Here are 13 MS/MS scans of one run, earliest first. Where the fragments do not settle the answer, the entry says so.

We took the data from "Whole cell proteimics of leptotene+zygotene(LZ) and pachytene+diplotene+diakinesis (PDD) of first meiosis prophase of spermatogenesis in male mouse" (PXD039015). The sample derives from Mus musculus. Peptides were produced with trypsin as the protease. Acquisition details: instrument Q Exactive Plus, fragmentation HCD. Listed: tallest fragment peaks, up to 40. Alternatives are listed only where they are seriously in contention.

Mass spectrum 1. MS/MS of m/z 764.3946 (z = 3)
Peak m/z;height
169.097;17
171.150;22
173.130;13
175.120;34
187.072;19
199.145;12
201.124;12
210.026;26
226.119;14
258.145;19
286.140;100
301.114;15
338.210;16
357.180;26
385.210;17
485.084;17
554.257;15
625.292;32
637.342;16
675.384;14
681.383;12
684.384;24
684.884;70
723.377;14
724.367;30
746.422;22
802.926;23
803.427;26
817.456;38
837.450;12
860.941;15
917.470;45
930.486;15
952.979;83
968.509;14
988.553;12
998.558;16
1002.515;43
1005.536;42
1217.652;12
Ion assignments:
175.120	y1 +R
554.257	y4 +YSE
625.292	y5 +A
724.367	y6 +V
837.450	y7 +I
1005.536	y9 +PA
681.383	y12++ +RVT
802.926	y15++ +AGD
917.470	y17++ +ND
952.979	y18++ +A
1002.515	y19++ +V
187.072	b2 +AD
286.140	b3 +V
385.210	b4 +V
258.145	a3
169.097	PA internal
171.150	VV-CO internal
173.130	VT-CO internal
199.145	VV internal
201.124	VT internal
301.114	AND internal
803.427	y15++ isotope
Plausible peptides:
1. ADVVANDAGDRVTPAIVAYSER isolated at M+2, 99%
Matched intensity: 63%

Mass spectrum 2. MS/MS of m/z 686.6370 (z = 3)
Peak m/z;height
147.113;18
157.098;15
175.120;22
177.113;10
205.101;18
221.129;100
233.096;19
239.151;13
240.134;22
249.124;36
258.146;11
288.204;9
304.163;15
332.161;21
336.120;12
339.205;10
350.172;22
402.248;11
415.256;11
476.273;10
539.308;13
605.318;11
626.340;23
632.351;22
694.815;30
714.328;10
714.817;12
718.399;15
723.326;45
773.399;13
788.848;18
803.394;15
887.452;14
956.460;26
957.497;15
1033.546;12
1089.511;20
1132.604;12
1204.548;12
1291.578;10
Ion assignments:
175.120	y1 +R
288.204	y2 +L
402.248	y3 +N
539.308	y4 +H
626.340	y5 +S
887.452	y7 +NF
1089.511	y9 +SD
1204.548	y10 +D
1291.578	y11 +S
694.815	y12++ +P
723.326	y13++ +G
788.848	y14++ +M
249.124	b2 +TF
350.172	b3 +T
714.328	y13-H2O++
714.817	y13-NH3++
332.161	b3-H2O
221.129	a2
205.101	TM-CO internal
233.096	TM internal
Plausible peptides:
1. TFTMMGPSDSDNFSHNLR isolated at M+1, 99%
Matched intensity: 62%

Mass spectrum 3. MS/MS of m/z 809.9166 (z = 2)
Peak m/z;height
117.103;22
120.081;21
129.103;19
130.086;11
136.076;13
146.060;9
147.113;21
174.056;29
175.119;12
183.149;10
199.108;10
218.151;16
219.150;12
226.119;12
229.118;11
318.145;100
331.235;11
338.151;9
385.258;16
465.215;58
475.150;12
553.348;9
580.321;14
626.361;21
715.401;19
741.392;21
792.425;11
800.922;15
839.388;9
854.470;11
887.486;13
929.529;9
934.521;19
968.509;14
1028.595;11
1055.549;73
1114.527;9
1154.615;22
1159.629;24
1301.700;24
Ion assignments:
147.113	y1 +K
218.151	y2 +A
331.235	y3 +I
626.361	y6 +GTH
741.392	y7 +D
854.470	y8 +I
968.509	y9 +N
1055.549	y10 +S
1154.615	y11 +V
1301.700	y12 +F
318.145	b2 +VW(diox)
465.215	b3 +F
129.103	y1-H2O
130.086	y1-NH3
800.922	parent-H2O++
229.118	ID internal
120.081	Imm-F
Plausible peptides:
1. VW(diox)FVSNIDGTHIAK, 90%
Matched intensity: 60%

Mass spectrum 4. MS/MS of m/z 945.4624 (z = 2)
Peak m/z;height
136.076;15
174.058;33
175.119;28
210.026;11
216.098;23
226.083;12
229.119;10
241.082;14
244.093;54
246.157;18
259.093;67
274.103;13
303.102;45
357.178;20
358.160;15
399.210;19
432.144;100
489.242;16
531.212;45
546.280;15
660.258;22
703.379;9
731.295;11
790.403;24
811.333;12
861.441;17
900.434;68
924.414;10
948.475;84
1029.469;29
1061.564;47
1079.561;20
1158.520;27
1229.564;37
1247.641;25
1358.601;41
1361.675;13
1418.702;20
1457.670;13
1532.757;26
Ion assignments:
175.119	y1 +R
246.157	y2 +A
489.242	y4 +NE
703.379	y6 +TI
790.403	y7 +S
861.441	y8 +A
948.475	y9 +S
1061.564	y10 +I
1247.641	y11 +W
1361.675	y12 +N
1418.702	y13 +G
1532.757	y14 +N
244.093	b2 +NE
357.178	b3 +I
226.083	b2-H2O
811.333	b7-NH3
924.414	b8-NH3
216.098	a2
Plausible peptides:
1. NEINGNWISASTINEAR isolated at M+1, 98%
Matched intensity: 41%

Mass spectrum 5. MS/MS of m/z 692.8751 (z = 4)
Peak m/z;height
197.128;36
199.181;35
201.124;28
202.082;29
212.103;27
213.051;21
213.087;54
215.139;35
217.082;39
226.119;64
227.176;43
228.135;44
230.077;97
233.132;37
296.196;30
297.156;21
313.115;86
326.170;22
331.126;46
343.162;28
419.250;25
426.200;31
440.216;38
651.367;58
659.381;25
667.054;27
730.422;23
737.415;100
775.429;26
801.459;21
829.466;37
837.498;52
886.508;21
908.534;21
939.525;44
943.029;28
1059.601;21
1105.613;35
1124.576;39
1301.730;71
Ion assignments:
1301.730	y11
651.367	y11++
829.466	y14++ +DLK
943.029	y16++ +NI
1105.613	y19++ +PDI
737.415	y19+++
775.429	y20+++ +N
230.077	b2 +ND
331.126	b3 +T
213.051	b2-NH3
313.115	b3-H2O
426.200	b4-H2O
202.082	a2
197.128	TL-H2O internal
212.103	NP internal
213.087	PD internal
215.139	TL internal
217.082	DT internal
228.135	LN internal
326.170	PDI internal
343.162	DIN internal
440.216	LNPD internal
Plausible peptides:
1. NDTLNPDINIDLKPTAVLRPYQEK isolated at M+1, 90%
Matched intensity: 63%

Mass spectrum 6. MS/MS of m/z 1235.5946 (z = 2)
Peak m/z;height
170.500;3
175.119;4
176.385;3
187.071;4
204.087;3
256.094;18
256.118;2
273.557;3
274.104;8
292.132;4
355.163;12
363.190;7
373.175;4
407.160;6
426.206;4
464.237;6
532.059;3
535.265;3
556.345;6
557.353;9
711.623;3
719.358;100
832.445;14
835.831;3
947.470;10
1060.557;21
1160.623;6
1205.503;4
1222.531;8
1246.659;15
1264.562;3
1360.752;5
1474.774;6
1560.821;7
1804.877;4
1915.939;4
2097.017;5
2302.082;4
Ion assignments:
363.190	y3 +SEK
464.237	y4 +T
535.265	y5 +A
719.358	y7 +PS
832.445	y8 +I
947.470	y9 +D
1060.557	y10 +L
1246.659	y12 +SV
1560.821	y15 +SNL
1804.877	y17 +DE
187.071	b2 +DA
274.104	b3 +S
373.175	b4 +V
1222.531	b11
1915.939	y18-NH3
256.094	b3-H2O
355.163	b4-H2O
1205.503	b11-NH3
292.132	YQ internal
407.160	YQD internal
Plausible peptides:
1. DASVYQDESNLSVLDIPSATSEK isolated at M+2, 99%
Matched intensity: 78%

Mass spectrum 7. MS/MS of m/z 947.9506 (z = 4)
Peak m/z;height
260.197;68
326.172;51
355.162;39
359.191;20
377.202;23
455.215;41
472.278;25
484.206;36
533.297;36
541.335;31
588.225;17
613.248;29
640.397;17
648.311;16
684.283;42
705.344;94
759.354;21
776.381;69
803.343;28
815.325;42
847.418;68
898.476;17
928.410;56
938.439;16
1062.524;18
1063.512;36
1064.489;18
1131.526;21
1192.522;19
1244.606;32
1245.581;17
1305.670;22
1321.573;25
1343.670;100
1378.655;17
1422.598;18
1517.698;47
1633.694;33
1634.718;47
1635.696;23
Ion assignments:
377.202	y3 +ETK
533.297	y5 +GV
705.344	y7 +GD
776.381	y8 +A
847.418	y9 +A
1192.522	y12 +ESE
1321.573	y13 +E
1517.698	y15 +PV
759.354	y15++
803.343	b8
1131.526	b11 +KAE
1244.606	b12 +L
1343.670	b13 +V
359.191	y3-H2O
326.172	VPE internal
355.162	PEQ internal
455.215	PVEE internal
484.206	PEQE internal
613.248	PEQEE internal
684.283	PEQEEA internal
Plausible peptides:
1. DGSSVEEVKAELVPEQEEAMLPVEESEAAGDGVETK isolated at M+1, 90%
Matched intensity: 60%

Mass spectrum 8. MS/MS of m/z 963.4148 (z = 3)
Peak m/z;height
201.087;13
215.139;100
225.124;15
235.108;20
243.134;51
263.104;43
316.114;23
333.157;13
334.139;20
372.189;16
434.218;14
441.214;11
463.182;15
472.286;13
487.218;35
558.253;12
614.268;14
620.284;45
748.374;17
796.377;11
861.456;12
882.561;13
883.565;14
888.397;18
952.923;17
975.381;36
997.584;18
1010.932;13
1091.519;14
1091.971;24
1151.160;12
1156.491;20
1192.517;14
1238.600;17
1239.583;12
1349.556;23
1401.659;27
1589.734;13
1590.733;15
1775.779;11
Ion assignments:
434.218	y3 +MQR
620.284	y5 +GE
748.374	y6 +K
861.456	y7 +L
1091.519	y9 +DD
1238.600	y10 +F
1401.659	y11 +Y
1589.734	y13 +ST
1775.779	y15 +GE
888.397	y15++
952.923	y16++ +E
1091.971	y18++ +YD
1156.491	y19++ +E
243.134	b2 +EL
225.124	b2-H2O
372.189	b3-H2O
487.218	b4-H2O
558.253	b5-H2O
215.139	a2
201.087	AE internal
235.108	FD-CO internal
263.104	FD internal
316.114	DAE internal
334.139	FDA internal
463.182	FDAE internal
1590.733	y13 isotope
Plausible peptides:
1. ELFDAEYDEGESTYFDDLKGEMQR isolated at M+1, 99%
Matched intensity: 74%

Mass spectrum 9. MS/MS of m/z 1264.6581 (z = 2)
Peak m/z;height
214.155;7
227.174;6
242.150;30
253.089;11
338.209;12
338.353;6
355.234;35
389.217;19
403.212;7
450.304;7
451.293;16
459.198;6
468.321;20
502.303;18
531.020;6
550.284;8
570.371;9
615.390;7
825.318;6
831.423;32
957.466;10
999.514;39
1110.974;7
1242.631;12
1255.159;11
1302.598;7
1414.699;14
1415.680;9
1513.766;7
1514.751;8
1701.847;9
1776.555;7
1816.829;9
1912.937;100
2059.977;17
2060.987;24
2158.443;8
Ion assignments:
403.212	y3 +PMR
550.284	y4 +F
831.423	y7 +PPS
999.514	y9 +PA
1242.631	y12 +SGV
1414.699	y14 +GD
1513.766	y15 +V
1701.847	y17 +ST
1912.937	y19 +PN
2059.977	y20 +F
242.150	b2 +QL
355.234	b3 +L
468.321	b4 +L
615.390	b5 +F
338.209	b3-NH3
450.304	b4-H2O
451.293	b4-NH3
214.155	a2
1255.159	parent-H2O++
2060.987	y20 isotope
Plausible peptides:
1. QLLLFPNSTVGDSGVPAPPSFPMR isolated at M+1, 98%
Matched intensity: 73%

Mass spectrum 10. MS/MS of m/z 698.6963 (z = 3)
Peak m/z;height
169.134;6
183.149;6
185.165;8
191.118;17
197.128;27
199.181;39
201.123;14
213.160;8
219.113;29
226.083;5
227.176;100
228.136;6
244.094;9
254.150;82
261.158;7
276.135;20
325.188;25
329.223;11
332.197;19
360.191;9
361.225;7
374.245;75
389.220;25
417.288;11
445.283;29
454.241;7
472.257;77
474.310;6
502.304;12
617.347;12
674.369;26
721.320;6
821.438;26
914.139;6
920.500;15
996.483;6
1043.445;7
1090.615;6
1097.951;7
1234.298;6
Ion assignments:
617.347	y5
674.369	y6 +G
821.438	y7 +F
920.500	y8 +V
1090.615	y10 +GI
244.094	b2 +EN
226.083	b2-H2O
Plausible peptides:
1. ENLMSAENLGIVFGPTLMR isolated at M+2, 90%
Matched intensity: 12%

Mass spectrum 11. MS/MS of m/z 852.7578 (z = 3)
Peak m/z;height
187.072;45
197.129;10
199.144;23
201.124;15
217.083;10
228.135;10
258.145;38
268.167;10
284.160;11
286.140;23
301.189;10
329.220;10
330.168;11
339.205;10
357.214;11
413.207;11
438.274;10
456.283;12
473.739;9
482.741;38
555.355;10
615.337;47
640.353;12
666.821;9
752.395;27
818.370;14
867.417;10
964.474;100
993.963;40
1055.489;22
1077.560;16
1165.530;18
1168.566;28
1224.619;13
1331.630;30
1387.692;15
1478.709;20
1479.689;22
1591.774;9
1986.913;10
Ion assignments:
615.337	y5
752.395	y6 +H
867.417	y7 +D
964.474	y8 +P
482.741	y8++
1077.560	y9 +L
1224.619	y10 +F
1387.692	y11 +Y
187.072	b2 +DA
286.140	b3 +V
1055.489	b9
1168.566	b10 +I
1331.630	b11 +Y
1478.709	b12 +F
1591.774	b13 +L
473.739	y8-H2O++
258.145	a3
228.135	VQ internal
Plausible peptides:
1. DAVQDFLHEIYFLPDHPELEK isolated at M+1, 99%
Matched intensity: 63%

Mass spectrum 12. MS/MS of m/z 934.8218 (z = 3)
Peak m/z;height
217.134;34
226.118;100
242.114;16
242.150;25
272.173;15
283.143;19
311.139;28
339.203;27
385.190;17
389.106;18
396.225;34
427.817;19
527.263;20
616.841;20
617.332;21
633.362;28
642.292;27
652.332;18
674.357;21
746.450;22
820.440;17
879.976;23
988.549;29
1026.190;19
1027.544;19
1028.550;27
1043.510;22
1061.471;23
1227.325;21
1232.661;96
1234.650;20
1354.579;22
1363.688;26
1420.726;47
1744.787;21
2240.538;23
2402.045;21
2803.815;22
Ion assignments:
633.362	y7
746.450	y8 +L
988.549	y10 +NQ
1232.661	y12 +PF
616.841	y12++
1363.688	y13 +M
1420.726	y14 +G
879.976	y17++ +PQI
311.139	b2 +FY
1043.510	b9
283.143	a2
242.150	LAG internal
339.203	PQI internal
396.225	VAPQ internal
527.263	PQIGM internal
Plausible peptides:
1. FYYQALSVAPQIGMPFNQLGTLAGSK isolated at M+1, 90%
Matched intensity: 45%

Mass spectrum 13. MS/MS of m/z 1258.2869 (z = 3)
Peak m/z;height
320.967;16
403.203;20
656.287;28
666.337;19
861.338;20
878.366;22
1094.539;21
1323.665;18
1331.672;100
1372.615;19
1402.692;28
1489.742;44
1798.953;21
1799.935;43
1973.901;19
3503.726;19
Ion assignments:
403.203	y3 +NNR
1331.672	y11
666.337	y11++
1402.692	y12 +A
1489.742	y13 +S
1798.953	y16 +PVL
878.366	b8
861.338	b8-NH3
656.287	PLSDQD internal
Plausible peptides:
1. QM(ox)LESSGEPLPLSDQDVEPVLSAPESLQNLFNNR isolated at M+3, 60%